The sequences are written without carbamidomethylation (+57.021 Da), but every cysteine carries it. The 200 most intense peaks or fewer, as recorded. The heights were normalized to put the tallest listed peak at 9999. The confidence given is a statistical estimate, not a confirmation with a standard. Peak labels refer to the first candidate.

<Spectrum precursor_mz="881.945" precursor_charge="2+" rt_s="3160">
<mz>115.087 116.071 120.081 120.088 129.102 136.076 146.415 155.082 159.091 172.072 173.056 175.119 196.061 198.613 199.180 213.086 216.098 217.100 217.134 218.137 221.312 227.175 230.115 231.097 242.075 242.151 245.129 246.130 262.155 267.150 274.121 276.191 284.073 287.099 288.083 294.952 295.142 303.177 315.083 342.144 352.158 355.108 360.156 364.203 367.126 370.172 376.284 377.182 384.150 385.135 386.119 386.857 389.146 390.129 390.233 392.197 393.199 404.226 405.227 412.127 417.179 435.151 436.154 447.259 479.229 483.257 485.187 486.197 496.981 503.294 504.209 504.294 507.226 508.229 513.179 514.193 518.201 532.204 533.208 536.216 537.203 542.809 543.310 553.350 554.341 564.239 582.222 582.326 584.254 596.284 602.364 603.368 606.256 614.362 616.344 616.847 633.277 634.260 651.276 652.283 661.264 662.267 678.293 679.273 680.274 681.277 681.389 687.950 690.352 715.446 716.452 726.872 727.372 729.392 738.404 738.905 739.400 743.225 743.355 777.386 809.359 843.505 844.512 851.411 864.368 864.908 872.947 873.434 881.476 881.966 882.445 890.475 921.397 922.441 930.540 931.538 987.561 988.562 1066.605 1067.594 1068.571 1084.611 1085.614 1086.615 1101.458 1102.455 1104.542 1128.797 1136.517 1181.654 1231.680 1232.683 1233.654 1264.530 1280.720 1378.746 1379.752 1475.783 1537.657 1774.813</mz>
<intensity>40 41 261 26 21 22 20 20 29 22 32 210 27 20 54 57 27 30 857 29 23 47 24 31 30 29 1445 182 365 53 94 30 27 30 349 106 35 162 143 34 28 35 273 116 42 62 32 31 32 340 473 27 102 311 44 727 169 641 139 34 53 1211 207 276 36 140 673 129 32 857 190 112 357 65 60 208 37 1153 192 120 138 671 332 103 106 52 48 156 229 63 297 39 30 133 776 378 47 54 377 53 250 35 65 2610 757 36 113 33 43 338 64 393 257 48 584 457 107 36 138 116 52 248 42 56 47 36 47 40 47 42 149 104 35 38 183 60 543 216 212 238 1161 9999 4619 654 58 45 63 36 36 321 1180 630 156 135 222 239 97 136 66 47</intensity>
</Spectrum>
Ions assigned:
1084.611 → y10
1085.614 → y10 M+1
679.273 → b6
245.129 → internal-PF
1231.680 → y11
532.204 → b5
503.294 → y4
217.134 → internal-PF-CO
616.344 → y11^2+
680.274 → b6 M+1
392.197 → internal-PFF
542.809 → y10^2+
1086.615 → y10 M+2
404.226 → y3
1232.683 → y11 M+1
738.404 → y13^2+
987.561 → y9
738.905 → y13^2+ M+1
616.847 → y11^2+ M+1
651.276 → a6
507.226 → internal-DPFF
288.083 → b3
385.135 → b4
715.446 → y6
543.310 → y10^2+ M+1
602.364 → y5
360.156 → internal-DPF
120.081 → immonium F
661.264 → b6-H2O
843.505 → y7
1378.746 → y12
1067.594 → y10-NH3
988.562 → y9 M+1
1066.605 → y10-H2O
175.119 → y1
514.193 → b5-H2O
533.208 → b5 M+1
504.209 → a5
930.540 → y8
246.130 → internal-PF M+1
393.199 → internal-PFF M+1
303.177 → y2
582.326 → internal-PGSQLV
483.257 → internal-PGSQL
405.227 → y3 M+1
504.294 → y4 M+1
739.400 → y13^2+ M+2
1379.752 → y12 M+1
508.229 → internal-DPFF M+1
716.452 → y6 M+1
370.172 → internal-PGSQ
931.538 → y8 M+1
213.086 → internal-DP
417.179 → internal-GDPF
267.150 → internal-FF-CO
652.283 → a6 M+1
729.392 → y13-H2O^2+
367.126 → b4-H2O
844.512 → y7 M+1
873.434 → p-NH3^2+
603.368 → y5 M+1
681.277 → b6 M+2
295.142 → internal-FF
662.267 → b6-H2O M+1
173.056 → b2
218.137 → internal-PF-CO M+1
242.151 → internal-QL
216.098 → internal-SQ
230.115 → internal-TQ
155.082 → internal-PG
Proposed sequence: N[+0.9840]GDPFFPGSQLVVTQR
Certainty: 0.99
Next best: -
Explained intensity: 78%; Backbone bonds with an ion: 14 of 15; Protein match: Doublecortin domain-containing protein 2B (DCDC2B, A2VCK2); Precursor neutral mass: 1761.875 Da; Order not shown by the fragments: N1-G2

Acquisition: In terms of species, the sample is from Homo sapiens. Proteins were subjected to digestion with trypsin. The fragmentation method was HCD.